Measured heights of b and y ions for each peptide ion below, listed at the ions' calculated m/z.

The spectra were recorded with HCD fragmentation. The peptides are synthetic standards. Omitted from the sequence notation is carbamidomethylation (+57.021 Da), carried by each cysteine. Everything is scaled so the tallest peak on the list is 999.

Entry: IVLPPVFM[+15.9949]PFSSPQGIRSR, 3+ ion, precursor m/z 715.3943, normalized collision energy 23
213.160 401 b2
326.244 164 b3
423.297 19 b4
616.331 9 y11(2+)
689.848 8 y12(2+)
763.383 17 y13(2+)
812.917 9 y14(2+)
861.443 239 y15(2+)
909.970 999 y16(2+)
966.512 275 y17(2+)
1016.046 28 y18(2+)

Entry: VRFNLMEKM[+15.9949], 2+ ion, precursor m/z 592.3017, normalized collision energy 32
166.053 446 y1
256.177 37 b2
259.148 17 b4(2+)
294.148 277 y2
403.245 20 b3
423.191 69 y3
509.779 25 b8(2+)
517.288 104 b4
554.231 41 y4
630.372 334 b5
761.413 577 b6
890.455 999 b7
928.427 24 y7
1018.550 377 b8

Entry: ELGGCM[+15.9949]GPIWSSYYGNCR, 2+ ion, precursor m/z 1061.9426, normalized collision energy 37
175.119 151 y1
243.134 22 b2
335.150 148 y2
449.193 93 y3
506.214 409 y4
517.208 23 b5
669.277 386 y5
832.341 241 y6
919.373 460 y7
1006.405 999 y8
1192.484 998 y9
1305.568 106 y10
1402.621 391 y11
1459.642 485 y12

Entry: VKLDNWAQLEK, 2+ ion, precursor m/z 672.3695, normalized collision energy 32
147.113 198 y1
228.171 356 b2
276.155 154 y2
341.255 146 b3
389.239 176 y3
414.224 22 b7(2+)
456.282 84 b4
478.253 17 b8(2+)
502.246 7 y8(2+)
517.298 160 y4
558.788 8 y9(2+)
570.325 29 b5
588.335 254 y5
622.835 622 y10(2+)
756.404 48 b6
774.414 152 y6
827.441 51 b7
888.457 255 y7
955.500 102 b8
1003.484 500 y8
1068.584 54 b9
1116.568 999 y9
1197.626 34 b10
1244.663 34 y10

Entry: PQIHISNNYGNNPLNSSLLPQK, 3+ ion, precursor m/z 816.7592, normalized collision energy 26
147.113 80 y1
226.119 240 b2
372.224 999 y3
476.262 62 b4
485.308 137 y4
534.267 41 b9(2+)
548.822 225 y10(2+)
589.346 82 b5
619.799 82 b11(2+)
676.821 442 b12(2+)
725.347 56 b13(2+)
772.456 559 y7
886.499 245 y8
904.464 154 b8
1067.527 152 b9
1096.636 368 y10
1124.548 57 b10
1238.591 136 b11
1352.634 204 b12

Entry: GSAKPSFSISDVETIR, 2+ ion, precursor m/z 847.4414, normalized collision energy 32
145.061 10 b2
175.119 77 y1
216.098 5 b3
288.203 17 y2
344.193 28 b4
389.251 51 y3
441.246 22 b5
510.272 4 y9(2+)
518.293 21 y4
528.278 9 b6
617.362 163 y5
627.322 3 y11(2+)
675.346 13 b7
675.849 41 y12(2+)
732.389 30 y6
739.896 58 y13(2+)
762.378 8 b8
775.415 7 y14(2+)
818.931 4 y15(2+)
819.421 100 y7
875.462 5 b9
932.505 46 y8
1019.537 118 y9
1077.521 12 b11
1166.605 69 y10
1176.589 5 b12
1253.637 98 y11
1305.632 4 b13
1350.690 999 y12
1478.785 7 y13

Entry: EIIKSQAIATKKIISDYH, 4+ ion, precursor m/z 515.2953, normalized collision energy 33
156.077 999 y1
243.134 24 b2
319.140 130 y2
392.552 24 y10(3+)
434.167 20 y3
438.235 20 y7(2+)
502.282 42 y8(2+)
521.199 68 y4
528.308 30 b10(2+)
552.806 41 y9(2+)
568.321 68 y15(3+)
588.325 139 y10(2+)
606.016 33 y16(3+)
634.283 66 y5
644.867 57 y11(2+)
680.385 41 y12(2+)
747.367 66 y6
787.930 58 y14(2+)
875.462 57 y7

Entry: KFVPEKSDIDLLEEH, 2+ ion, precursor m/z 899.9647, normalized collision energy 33
156.077 999 y1
276.171 114 b2
285.119 168 y2
375.239 275 b3
414.162 110 y3
466.248 15 b8(2+)
527.246 82 y4
580.303 23 b10(2+)
599.801 14 y10(2+)
640.330 77 y5
712.849 31 y12(2+)
755.357 50 y6
868.441 38 y7

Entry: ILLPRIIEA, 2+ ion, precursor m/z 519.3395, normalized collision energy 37
219.098 15 y2
227.175 534 b2
297.210 6 b5(2+)
332.182 5 y3
340.259 11 b3
349.713 10 y6(2+)
593.413 83 b5
601.367 38 y5
698.420 999 y6
706.497 50 b6
811.504 768 y7
819.581 32 b7
924.588 281 y8
948.624 25 b8

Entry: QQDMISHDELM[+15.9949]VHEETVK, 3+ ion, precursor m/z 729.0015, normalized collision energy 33
147.113 999 y1
246.181 155 y2
257.124 81 b2
347.229 346 y3
371.690 282 y6(2+)
421.224 145 y7(2+)
476.271 143 y4
551.284 125 y9(2+)
605.314 530 y5
673.319 144 y11(2+)
741.848 263 y12(2+)
742.373 963 y6
785.364 463 y13(2+)
841.441 521 y7
964.940 124 y16(2+)
988.477 328 y8

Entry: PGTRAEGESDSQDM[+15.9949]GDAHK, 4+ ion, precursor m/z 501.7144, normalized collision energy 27
147.113 140 y1
337.650 228 y6(2+)
355.209 88 y3
395.163 162 y7(2+)
399.691 102 b8(2+)
443.207 143 b9(2+)
500.720 999 b10(2+)
527.257 355 y5
544.236 398 b11(2+)
612.310 91 b6
636.266 148 y18(3+)
665.779 301 b13(2+)
674.293 183 y6
789.320 435 y7
1000.433 70 b10